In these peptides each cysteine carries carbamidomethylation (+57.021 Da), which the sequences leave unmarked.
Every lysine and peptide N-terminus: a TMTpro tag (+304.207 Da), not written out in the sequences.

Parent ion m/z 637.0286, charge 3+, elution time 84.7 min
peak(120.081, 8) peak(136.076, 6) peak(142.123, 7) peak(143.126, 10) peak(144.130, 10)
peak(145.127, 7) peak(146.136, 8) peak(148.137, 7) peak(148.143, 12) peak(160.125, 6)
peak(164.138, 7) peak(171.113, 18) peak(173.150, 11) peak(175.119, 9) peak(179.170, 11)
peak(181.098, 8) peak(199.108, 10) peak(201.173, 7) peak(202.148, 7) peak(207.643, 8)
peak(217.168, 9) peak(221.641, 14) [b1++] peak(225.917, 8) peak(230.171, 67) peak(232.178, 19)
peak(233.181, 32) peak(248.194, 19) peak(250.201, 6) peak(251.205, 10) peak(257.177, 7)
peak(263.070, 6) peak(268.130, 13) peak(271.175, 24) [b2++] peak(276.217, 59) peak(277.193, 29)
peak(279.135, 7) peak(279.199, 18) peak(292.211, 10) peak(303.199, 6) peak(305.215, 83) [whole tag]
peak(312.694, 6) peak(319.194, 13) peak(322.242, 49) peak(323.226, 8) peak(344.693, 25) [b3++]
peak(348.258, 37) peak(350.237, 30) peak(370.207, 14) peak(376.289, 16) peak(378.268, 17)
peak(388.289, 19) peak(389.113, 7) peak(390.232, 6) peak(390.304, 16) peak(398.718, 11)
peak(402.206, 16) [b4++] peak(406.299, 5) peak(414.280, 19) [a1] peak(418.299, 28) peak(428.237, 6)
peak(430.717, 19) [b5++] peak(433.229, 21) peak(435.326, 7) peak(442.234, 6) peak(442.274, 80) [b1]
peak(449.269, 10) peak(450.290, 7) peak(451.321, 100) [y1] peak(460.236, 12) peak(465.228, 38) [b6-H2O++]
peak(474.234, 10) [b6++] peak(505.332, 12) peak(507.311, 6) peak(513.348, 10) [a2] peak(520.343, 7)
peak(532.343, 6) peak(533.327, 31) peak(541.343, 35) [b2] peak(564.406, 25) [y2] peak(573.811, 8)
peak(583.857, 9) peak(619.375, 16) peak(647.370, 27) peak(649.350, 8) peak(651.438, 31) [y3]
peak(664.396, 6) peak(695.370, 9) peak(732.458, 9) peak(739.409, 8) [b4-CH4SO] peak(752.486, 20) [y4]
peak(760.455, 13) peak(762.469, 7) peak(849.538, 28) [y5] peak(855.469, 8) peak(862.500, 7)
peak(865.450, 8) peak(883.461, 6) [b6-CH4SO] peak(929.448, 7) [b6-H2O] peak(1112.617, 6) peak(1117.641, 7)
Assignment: HVM[+15.9949]DGSLPTSLK - secure, 99%
PTMs: oxidation on M3
Elemental formula: C71[13C]14H143N17[15N]4O25S
Calculated monoisotopic mass: 1908.0636 Da
Precursor mass error: +0.2 ppm
Matched intensity: 36%
Backbone bonds with an ion: 11 of 11
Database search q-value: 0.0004

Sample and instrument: Sample: Rattus norvegicus. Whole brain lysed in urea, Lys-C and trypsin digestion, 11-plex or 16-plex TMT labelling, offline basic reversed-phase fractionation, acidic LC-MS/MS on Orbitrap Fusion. Sample conditions: material: whole brain. Enzymatic digestion was performed using trypsin. Acquired on Orbitrap Fusion with HCD.